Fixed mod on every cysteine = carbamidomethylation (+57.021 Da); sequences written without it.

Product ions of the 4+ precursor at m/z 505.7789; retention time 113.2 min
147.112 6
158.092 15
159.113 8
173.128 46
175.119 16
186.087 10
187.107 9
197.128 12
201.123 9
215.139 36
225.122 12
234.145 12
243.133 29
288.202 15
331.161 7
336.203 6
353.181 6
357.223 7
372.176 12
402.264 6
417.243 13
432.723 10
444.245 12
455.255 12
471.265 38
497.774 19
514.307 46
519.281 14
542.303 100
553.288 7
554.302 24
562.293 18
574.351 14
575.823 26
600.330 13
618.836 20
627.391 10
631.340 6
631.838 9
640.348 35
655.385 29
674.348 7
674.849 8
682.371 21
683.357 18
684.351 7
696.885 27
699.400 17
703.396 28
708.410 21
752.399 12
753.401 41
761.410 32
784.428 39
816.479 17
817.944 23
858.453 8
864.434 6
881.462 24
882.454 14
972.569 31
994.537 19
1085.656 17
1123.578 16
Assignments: 175.119 y1 +R; 288.202 y2 +L; 417.243 y3 +E; 554.302 y4 +H; 753.401 y6 +AQ; 881.462 y7 +Q; 994.537 y8 +L; 497.774 y8++; 1123.578 y9 +E; 562.293 y9++; 618.836 y10++ +I; 683.357 y11++ +E; 357.223 b3 +RTV; 471.265 b4 +N; 542.303 b5 +A; 655.385 b6 +L; 784.428 b7 +E; 158.092 y1-NH3; 864.434 y7-NH3; 553.288 y9-H2O++; 674.348 y11-H2O++; 674.849 y11-NH3++; 514.307 a5; 627.391 a6; 173.128 internal TV-CO; 186.087 internal NA; 201.123 internal TV; 215.139 internal LE-CO; 225.122 internal LE-H2O; 243.133 internal LE; 372.176 internal EIE
Possible peptides:
* RTVNALEIELQAQHELR, probability 99%
PTMs: none
Bond coverage: 13 of 16
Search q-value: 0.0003
Source protein: Keratin, type I cuticular Ha3-I (Krt33a, Q8K0Y2)
Precursor neutral mass: 2019.086 Da
Order taken from the database: R1-V3, A12-Q13

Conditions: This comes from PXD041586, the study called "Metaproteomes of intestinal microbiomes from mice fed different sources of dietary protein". Experimental condition: strain: C57BL/6J; material: feces; treatment: 20% casein protein diet. Peptides were generated by digestion with trypsin. The peptide ions were fragmented by HCD; the mass spectrometer was Q Exactive HF.